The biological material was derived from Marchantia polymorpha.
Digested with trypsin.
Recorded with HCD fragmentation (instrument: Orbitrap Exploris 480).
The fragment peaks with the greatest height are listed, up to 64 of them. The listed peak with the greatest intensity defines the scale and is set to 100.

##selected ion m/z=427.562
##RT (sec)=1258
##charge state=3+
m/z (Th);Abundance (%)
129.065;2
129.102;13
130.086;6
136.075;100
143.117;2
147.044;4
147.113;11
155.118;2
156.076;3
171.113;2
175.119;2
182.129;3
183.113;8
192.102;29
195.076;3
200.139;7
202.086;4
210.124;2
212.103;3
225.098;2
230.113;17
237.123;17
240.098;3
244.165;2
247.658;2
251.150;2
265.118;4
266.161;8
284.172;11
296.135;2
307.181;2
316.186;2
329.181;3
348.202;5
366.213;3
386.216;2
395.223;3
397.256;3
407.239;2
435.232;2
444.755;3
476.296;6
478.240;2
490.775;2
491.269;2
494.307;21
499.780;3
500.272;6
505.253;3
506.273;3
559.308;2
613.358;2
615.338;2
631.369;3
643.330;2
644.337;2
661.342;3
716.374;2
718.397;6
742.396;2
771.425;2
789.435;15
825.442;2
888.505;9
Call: YTQVASHPLHK
Confidence: 99%
Lower-ranked matches: none in contention
Mods: none
Elemental formula: C58H89N17O16
Calculated monoisotopic mass: 1279.6673 Da
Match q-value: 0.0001
Fragment assignments: 147.113 -> y1; 284.172 -> y2; 397.256 -> y3; 494.307 -> y4; 247.658 -> y4++; 631.369 -> y5; 316.186 -> y5++; 718.397 -> y6; 789.435 -> y7; 395.223 -> y7++; 888.505 -> y8; 444.755 -> y8++; 559.308 -> y10++; 265.118 -> b2; 129.102 -> y1-H2O; 130.086 -> y1-NH3; 266.161 -> y2-H2O; 476.296 -> y4-H2O; 771.425 -> y7-H2O; 386.216 -> y7-H2O++; 499.780 -> y9-H2O++; 500.272 -> y9-NH3++; 237.123 -> a2; 143.117 -> VA-CO internal; 171.113 -> VA internal; 212.103 -> TQ-H2O internal; 225.098 -> SH internal; 230.113 -> TQ internal; 251.150 -> LH internal; 296.135 -> ASH internal; 329.181 -> TQV internal; 348.202 -> HPL internal; 435.232 -> SHPL internal; 136.075 -> immonium Y